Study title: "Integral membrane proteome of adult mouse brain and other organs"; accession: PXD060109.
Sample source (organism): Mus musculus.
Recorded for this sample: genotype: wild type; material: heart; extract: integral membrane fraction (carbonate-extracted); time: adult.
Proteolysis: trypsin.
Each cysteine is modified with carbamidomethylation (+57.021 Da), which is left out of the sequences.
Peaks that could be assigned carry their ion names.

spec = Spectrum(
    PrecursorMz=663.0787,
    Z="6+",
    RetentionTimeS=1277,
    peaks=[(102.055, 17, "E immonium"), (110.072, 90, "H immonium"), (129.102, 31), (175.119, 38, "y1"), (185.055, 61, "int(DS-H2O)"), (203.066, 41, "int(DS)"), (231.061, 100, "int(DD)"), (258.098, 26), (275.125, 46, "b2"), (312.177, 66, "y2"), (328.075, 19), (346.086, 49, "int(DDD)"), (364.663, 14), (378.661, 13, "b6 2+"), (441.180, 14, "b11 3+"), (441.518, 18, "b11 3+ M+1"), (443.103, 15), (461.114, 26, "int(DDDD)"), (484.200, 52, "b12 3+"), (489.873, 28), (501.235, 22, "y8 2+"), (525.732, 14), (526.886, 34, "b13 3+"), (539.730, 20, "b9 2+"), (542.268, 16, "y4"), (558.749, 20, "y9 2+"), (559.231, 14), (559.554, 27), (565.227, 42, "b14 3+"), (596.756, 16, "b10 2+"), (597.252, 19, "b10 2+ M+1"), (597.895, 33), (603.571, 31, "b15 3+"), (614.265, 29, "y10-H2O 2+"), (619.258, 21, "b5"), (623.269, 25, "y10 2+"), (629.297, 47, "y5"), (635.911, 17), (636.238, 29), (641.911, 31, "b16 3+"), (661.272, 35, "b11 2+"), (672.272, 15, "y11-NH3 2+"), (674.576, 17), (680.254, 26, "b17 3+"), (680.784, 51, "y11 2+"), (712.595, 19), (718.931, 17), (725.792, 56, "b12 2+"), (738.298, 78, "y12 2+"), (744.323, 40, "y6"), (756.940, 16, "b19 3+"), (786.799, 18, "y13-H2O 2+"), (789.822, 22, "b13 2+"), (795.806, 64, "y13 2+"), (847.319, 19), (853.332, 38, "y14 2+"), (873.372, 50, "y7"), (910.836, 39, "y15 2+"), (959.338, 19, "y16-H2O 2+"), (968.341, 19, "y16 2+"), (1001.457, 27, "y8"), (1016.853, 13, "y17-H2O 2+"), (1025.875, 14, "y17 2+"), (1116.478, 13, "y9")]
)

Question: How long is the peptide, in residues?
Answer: 33 amino acid residues.

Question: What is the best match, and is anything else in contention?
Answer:
1. HHTQDHQGHNEEQDDDDDDDDDDEDKEDSTEHR (prob. 99%)

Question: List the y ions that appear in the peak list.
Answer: y1, y2, y4, y5, y6, y7, y8, y9, y10, y11, y12, y13, y14, y15, y16 and y17.

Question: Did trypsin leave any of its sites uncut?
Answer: No cut occurred after K26, so the count is 1.

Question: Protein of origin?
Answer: Histidine-rich calcium-binding protein (Hrc, Q9WVE4), residues 277 to 309.